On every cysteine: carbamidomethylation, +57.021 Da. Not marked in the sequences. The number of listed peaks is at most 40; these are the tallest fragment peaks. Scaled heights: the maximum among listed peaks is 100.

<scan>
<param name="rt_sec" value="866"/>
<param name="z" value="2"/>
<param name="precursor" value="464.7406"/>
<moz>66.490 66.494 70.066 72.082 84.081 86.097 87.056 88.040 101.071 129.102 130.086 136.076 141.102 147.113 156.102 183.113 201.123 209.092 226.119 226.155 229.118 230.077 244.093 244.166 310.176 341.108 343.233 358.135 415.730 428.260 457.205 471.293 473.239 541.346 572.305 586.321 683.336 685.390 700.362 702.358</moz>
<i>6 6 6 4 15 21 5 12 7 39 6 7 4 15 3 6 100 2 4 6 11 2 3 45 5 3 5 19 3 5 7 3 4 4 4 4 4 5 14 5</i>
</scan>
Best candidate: DLNDQVPK - 99%
Mods: none; Molecular formula: C39H65N11O15; Calculated mass: 927.4662 Da; Mass error: +0.5 ppm; Intensity explained: 83%; Protein match: PspA/IM30 family protein (MXAN_5703, Q1D0I2); Organism: Myxococcus xanthus
Peak assignments:
- 147.11: y1
- 244.17: y2
- 343.23: y3
- 471.29: y4
- 586.32: y5
- 700.36: y6
- 229.12: b2
- 129.10: y1-H2O
- 130.09: y1-NH3
- 226.16: y2-H2O
- 683.34: y6-NH3
- 88.04: a1
- 201.12: a2
- 230.08: internal-ND
- 244.09: internal-DQ
- 358.14: internal-NDQ
- 457.21: internal-NDQV
- 70.07: P immonium
- 72.08: V immonium
- 84.08: K-NH3 immonium
- 86.10: L/I immonium
- 87.06: N immonium
- 101.07: Q immonium

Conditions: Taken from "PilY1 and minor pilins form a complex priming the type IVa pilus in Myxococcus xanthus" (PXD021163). The sample was sourced from Myxococcus xanthus DK 1622. Recorded for this sample: strain: DK1622 derivative. Protein digestion was performed with trypsin. Acquired on Q Exactive.